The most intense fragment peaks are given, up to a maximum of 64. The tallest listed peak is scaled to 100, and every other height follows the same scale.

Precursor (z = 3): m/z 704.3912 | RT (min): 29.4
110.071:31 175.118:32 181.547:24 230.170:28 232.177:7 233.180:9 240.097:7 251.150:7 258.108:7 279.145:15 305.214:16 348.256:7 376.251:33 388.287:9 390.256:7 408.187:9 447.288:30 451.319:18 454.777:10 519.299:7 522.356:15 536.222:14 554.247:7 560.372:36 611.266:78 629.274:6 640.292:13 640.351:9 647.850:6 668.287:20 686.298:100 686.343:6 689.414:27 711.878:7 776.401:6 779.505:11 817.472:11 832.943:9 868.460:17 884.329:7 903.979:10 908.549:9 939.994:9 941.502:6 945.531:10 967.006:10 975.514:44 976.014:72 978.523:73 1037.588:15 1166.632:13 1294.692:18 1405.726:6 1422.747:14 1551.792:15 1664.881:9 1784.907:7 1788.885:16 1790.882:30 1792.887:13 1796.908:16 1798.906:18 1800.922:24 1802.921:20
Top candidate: [+304.2071]-AALEQQEEETK[+304.2071]AR
Chance of being right: 99%
Elemental formula: C77[13C]14H153N21[15N]4O31; Precursor mass error: +0.1 ppm; Share of listed intensity explained: 32%; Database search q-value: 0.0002; Source protein: KN motif and ankyrin repeat domain-containing protein 4 (Kank4, Q6P9J5); Species: Mus musculus; Measured neutral mass: 2110.152 Da; Order not fixed by the main ion series: T10-A12
Peak labels: [(560.37, "b3"), (376.25, "b1"), (175.12, "y1"), (447.29, "b2"), (689.41, "b4"), (1294.69, "y8"), (868.46, "y12^2"), (305.21, "whole tag"), (1551.79, "y10"), (1037.59, "y6"), (1422.75, "y9"), (1166.63, "y7"), (817.47, "b5"), (779.51, "y4"), (454.78, "y5^2"), (945.53, "b6"), (832.94, "y11^2"), (908.55, "y5"), (1664.88, "y11"), (519.30, "y6^2"), (711.88, "y9^2"), (390.26, "y4^2"), (348.26, "a1"), (776.40, "y10^2"), (647.85, "y8^2"), (1405.73, "y9-NH3")]

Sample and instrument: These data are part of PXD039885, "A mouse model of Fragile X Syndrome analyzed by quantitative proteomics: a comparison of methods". This sample is of Mus musculus origin. Conditions of this sample: material: cerebellum; tmt mix: wild type and Fmr1 knockout. The digest was prepared with trypsin. The instrument in this experiment was Orbitrap Eclipse; ions were fragmented by HCD.